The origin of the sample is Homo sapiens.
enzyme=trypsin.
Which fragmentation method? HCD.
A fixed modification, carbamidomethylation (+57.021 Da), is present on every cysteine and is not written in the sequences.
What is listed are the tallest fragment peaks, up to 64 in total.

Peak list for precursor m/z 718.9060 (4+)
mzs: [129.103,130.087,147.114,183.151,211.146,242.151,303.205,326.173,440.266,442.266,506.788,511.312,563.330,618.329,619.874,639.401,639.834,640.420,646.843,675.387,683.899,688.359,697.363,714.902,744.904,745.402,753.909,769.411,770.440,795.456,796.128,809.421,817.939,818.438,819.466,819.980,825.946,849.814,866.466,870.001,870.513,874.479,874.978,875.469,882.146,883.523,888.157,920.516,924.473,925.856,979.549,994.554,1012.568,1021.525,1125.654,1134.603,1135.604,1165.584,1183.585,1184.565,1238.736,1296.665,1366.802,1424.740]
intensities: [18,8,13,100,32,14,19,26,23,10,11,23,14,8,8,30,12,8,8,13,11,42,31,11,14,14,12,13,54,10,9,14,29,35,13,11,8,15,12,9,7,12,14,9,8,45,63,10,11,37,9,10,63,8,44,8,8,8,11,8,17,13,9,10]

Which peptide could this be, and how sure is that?
PLDYYRVNLTGTIQLLEIMKAHGVK
Confidence: very high, 99%

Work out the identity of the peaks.
129.103 = y1-H2O, 130.087 = y1-NH3, 147.114 = y1, 183.151 = a2, 211.146 = b2, 242.151 = internal IQ, 303.205 = y3, 326.173 = b3, 440.266 = y4, 442.266 = y8++, 506.788 = y9++, 563.330 = y10++, 618.329 = b10++, 619.874 = y11++, 639.401 = y6, 646.843 = b11++, 675.387 = y12-NH3++, 683.899 = y12++, 688.359 = b12-H2O++, 697.363 = b12++, 744.904 = b13-H2O++, 745.402 = b13-H2O++ M+1, 753.909 = b13++, 770.440 = y7, 795.456 = y21+++, 809.421 = b14-NH3++, 817.939 = b14++, 818.438 = b14++ M+1, 849.814 = y22+++, 870.001 = y16++, 874.479 = b15++, 874.978 = b15++ M+1, 883.523 = y8, 888.157 = y23+++, 925.856 = y24+++, 994.554 = y9-H2O, 1012.568 = y9, 1021.525 = b8, 1125.654 = y10, 1134.603 = b9, 1135.604 = b9 M+1, 1238.736 = y11, 1366.802 = y12

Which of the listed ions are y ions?
y1, y3, y4, y6, y7, y8, y9, y10, y11, y12, y16, y21, y22, y23 and y24.

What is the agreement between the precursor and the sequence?
The mass error is +9.3 ppm, as the calculated m/z is 718.8993.

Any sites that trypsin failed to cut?
Missed cleavages: 2; C-terminal to R6 and K20.